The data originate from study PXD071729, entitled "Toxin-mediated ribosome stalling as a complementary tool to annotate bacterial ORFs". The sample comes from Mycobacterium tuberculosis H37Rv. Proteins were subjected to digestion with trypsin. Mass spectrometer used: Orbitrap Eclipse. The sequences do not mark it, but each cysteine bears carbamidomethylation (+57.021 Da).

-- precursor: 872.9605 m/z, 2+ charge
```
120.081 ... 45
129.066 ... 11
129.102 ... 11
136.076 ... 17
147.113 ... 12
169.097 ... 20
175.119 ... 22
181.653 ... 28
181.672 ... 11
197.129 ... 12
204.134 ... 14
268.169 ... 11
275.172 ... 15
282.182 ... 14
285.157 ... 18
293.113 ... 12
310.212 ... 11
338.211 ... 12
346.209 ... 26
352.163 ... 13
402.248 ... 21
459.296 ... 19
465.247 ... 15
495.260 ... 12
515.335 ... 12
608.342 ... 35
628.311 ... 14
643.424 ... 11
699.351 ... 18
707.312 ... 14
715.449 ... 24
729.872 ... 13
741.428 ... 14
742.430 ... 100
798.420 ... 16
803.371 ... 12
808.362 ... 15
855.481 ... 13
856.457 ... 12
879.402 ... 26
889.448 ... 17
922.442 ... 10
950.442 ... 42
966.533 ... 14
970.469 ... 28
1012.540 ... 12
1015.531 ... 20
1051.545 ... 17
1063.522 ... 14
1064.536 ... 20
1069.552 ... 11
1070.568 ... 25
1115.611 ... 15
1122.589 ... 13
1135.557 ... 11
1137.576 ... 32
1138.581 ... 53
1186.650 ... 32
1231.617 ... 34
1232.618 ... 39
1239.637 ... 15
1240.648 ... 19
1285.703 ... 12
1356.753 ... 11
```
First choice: [Gln->pyro-Glu]-QLIGNVSDEYALLAAGK
Confidence in the match: almost certain, 99%
Lower-ranked matches: none close
Calculated monoisotopic mass: 1743.9043 Da
Precursor mass error: +1.2 ppm
Intensity explained: 18%
Backbone bonds with an ion: 8 of 16
Protein match: Flavin-dependent monooxygenase, oxygenase subunit HsaA (hsaA, P9WJA1)
Residues: 296-312
Species: Mycobacterium tuberculosis
Observed mass: 1743.906 Da
Order taken from the database: Q1-I3, G4-V6, S7-Y10, A11-L12
Labelled peaks: {"608.34": "b6", "1137.58": "y11", "346.21": "y4", "459.30": "y5", "136.08": "Imm-Y", "275.17": "y3", "204.13": "y2", "147.11": "y1", "197.13": "a2", "338.21": "b3", "310.21": "a3", "129.10": "y1-H2O", "643.42": "y7"}
Probable second peptide in the scan: VDHIYAVGDVIGFPALAATSMEQGR/3 at m/z 873.11, with y1 175.12, b3 352.16, b4 465.25, b5 628.31, b6 699.35, y6 707.31, b7 798.42, y7 808.36, y8 879.40, y9 950.44, b9 970.47, y10 1063.52, y12 1231.62, b12 1239.64